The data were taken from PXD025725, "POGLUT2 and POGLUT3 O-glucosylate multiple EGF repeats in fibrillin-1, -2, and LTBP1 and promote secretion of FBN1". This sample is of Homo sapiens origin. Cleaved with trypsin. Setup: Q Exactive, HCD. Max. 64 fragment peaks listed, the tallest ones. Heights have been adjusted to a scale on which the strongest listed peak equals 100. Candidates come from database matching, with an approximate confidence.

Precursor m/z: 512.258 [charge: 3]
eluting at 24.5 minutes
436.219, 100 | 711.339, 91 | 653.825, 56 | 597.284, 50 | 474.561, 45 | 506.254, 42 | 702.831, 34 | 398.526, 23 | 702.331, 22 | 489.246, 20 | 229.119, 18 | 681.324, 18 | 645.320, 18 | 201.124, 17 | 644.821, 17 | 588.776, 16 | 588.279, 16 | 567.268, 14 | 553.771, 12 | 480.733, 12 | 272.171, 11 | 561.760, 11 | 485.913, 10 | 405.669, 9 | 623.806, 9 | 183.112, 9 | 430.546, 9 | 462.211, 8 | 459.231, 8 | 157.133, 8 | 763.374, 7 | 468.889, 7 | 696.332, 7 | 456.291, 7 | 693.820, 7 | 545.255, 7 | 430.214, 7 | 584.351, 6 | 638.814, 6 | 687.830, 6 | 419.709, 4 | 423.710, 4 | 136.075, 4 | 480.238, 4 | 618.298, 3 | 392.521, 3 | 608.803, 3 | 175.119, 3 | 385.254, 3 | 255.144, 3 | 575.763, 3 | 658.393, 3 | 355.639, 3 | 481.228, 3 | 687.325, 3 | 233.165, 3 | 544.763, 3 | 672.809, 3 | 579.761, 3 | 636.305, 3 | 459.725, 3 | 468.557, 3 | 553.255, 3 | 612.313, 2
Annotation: 175.119 is y1 +R | 272.171 is y2 +P | 385.254 is y3 +I | 456.291 is y4 +A | 584.351 is y5 +Q | 553.771 is y9^2+ | 597.284 is y10^2+ +S | 398.526 is y10^3+ | 653.825 is y11^2+ +L | 436.219 is y11^3+ | 711.339 is y12^2+ +D | 474.561 is y12^3+ | 229.119 is b2 +LD | 255.144 is y2-NH3 | 544.763 is y9-H2O^2+ | 545.255 is y9-NH3^2+ | 588.279 is y10-H2O^2+ | 588.776 is y10-NH3^2+ | 644.821 is y11-H2O^2+ | 645.320 is y11-NH3^2+ | 702.331 is y12-H2O^2+ | 702.831 is y12-NH3^2+ | 201.124 is a2 | 506.254 is precursor-H2O^3+
Best candidate: LDLSENQIQAIPR plus a calcium ion in place of two protons (+37.947 Da), site not determined (90%)
Protein's organism: Homo sapiens